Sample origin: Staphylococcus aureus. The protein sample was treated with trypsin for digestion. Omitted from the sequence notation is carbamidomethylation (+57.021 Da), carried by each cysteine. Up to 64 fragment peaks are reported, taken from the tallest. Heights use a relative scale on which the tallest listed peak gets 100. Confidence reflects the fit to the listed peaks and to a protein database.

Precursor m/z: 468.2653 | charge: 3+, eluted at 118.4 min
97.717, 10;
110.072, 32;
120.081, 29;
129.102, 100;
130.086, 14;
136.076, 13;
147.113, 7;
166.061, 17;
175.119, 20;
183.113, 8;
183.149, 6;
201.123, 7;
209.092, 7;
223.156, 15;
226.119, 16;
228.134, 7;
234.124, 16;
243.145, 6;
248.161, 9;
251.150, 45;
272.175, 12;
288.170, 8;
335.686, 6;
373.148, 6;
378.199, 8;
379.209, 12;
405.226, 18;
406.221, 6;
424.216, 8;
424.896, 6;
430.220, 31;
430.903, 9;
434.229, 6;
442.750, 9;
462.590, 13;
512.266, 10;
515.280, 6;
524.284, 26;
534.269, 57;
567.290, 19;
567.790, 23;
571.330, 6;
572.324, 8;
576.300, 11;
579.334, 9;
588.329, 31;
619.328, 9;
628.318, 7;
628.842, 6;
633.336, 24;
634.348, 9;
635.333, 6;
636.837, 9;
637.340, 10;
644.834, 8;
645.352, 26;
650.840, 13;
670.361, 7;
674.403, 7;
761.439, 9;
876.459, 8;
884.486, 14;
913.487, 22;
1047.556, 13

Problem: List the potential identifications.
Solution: LNKYTLHRETK - 0.99

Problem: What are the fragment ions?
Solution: 110.072 -> immonium H; 129.102 -> y1-H2O; 130.086 -> y1-NH3; 136.076 -> immonium Y; 147.113 -> y1; 228.134 -> b2; 248.161 -> y2; 335.686 -> y5++; 378.199 -> int(YTL); 442.750 -> y7++; 462.590 -> p-NH3+++; 515.280 -> y8-H2O++; 524.284 -> y8++; 588.329 -> y9++; 628.842 -> b10++; 636.837 -> y10-NH3++; 637.340 -> y10-NH3++ 13C; 645.352 -> y10++; 670.361 -> y5; 884.486 -> y7; 1047.556 -> y8
Probably co-isolated: LHQFDKVEMVR (3+, m/z 467.91): 175.119 -> y1; 251.150 -> b2; 379.209 -> b3; 405.226 -> y3; 534.269 -> y4; 633.336 -> y5; 876.459 -> y7